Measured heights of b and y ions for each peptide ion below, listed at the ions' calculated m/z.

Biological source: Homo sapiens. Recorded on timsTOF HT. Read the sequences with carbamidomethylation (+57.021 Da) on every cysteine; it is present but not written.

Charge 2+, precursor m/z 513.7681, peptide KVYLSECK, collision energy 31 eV
307.143;42% "y2"
391.234;50% "b3"
436.186;65% "y3"
523.218;53% "y4"
636.302;43% "y5"
720.393;35% "b6"
799.365;90% "y6"
880.423;57% "b7"
898.434;100% "y7"

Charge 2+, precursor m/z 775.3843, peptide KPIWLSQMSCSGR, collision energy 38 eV
339.239;44% "b3"
525.318;31% "b4"
638.402;47% "b5"
912.366;100% "y8"
1025.450;85% "y9"
1324.614;48% "y11"
1421.666;29% "y12"

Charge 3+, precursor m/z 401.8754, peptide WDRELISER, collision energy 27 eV
304.162;72% "y2"
391.194;54% "y3"
451.756;51% "y7++"
509.270;100% "y8++"
617.362;47% "y5"
700.341;72% "b5"